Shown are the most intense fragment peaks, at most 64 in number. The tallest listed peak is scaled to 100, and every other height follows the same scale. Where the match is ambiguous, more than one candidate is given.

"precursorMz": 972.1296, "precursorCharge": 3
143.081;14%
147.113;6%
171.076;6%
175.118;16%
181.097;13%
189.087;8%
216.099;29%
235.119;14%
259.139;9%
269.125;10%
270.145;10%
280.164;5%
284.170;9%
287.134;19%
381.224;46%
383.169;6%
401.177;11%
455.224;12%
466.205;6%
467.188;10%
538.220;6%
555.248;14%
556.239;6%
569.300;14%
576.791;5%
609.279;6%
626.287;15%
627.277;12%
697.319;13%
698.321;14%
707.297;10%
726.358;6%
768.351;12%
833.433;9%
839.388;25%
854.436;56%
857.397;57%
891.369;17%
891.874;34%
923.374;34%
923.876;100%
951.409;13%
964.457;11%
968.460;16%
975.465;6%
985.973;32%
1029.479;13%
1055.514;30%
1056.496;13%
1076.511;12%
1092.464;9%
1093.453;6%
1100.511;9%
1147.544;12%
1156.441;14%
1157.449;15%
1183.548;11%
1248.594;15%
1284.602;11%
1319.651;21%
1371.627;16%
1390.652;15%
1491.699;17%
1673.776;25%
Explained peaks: y_1 147.113, y_2 284.170, y_3 381.224, y_5 569.300, y_8 854.436, y_10 1055.514, y_11 1183.548, y_12 1284.602, y_13 1371.627, y_17 1673.776, y_20²⁺ 985.973, y_21²⁺ 1029.479, y_23²⁺ 1100.511, b_3 216.099, b_4 287.134, b_5 401.177, b_11 857.397, y_22-NH3²⁺ 1056.496, y_27-H2O²⁺ 1248.594, b_4-H2O 269.125, b_5-H2O 383.169, b_7-H2O 555.248, b_7-NH3 556.239, b_8-H2O 626.287, b_8-NH3 627.277, b_9-H2O 697.319, b_9-NH3 698.321, b_10-H2O 768.351, b_11-H2O 839.388, a_4 259.139, internal-AA 143.081, internal-ST-H2O 171.076, internal-ST 189.087, internal-PH 235.119
Proposed peptide: TGGANTAAAAASPTVGGSTSTQSNPSTSTPHK (99%)
Chemical formula: C117H192N38O49
Precursor mass error: -1.1 ppm
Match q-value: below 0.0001
Protein's organism: Drosophila melanogaster
Neutral mass: 2913.367 Da
Residues the ladder does not order: T1-G3, T6-A9, P13-V15, G16-T19, S23-N24, P25-T27, S28-T29

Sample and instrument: The sample was prepared from Drosophila melanogaster. Protease used: trypsin. Instrument: Q Exactive; fragmentation: HCD.